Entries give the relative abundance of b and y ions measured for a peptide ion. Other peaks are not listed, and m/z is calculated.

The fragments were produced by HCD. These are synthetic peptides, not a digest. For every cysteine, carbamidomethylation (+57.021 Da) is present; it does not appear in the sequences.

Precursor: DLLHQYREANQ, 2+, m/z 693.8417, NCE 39
147.076	412	y1
229.118	524	b2
261.119	93	y2
463.746	46	b7 2+
479.261	135	b4
523.244	227	y8 2+
528.267	54	b8 2+
607.320	99	b5
617.300	177	y5
780.363	669	y6
908.422	999	y7
1045.481	613	y8
1158.565	108	y9

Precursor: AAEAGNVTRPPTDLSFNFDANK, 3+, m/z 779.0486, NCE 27
143.081	463	b2
147.113	61	y1
261.156	111	y2
272.124	546	b3
332.193	126	y3
343.161	164	b4
400.183	42	b5
447.220	67	y4
484.251	26	b10 2+
514.226	52	b6
594.288	56	y5
613.294	108	b7
697.357	35	b14 2+
708.331	99	y6
714.342	32	b8
733.352	295	y13 2+
811.402	172	y14 2+
814.407	40	b16 2+
855.400	102	y7
861.926	930	y15 2+
870.443	173	b9
871.429	81	b17 2+
911.460	422	y16 2+
942.432	132	y8
967.496	109	b10
968.482	352	y17 2+
996.992	999	y18 2+
1032.511	702	y19 2+
1055.516	105	y9
1097.032	162	y20 2+
1465.696	58	y13

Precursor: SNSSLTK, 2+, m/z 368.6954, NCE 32
147.113	755	y1
202.082	467	b2
248.160	999	y2
361.245	273	y3
448.277	274	y4
535.309	582	y5
649.352	116	y6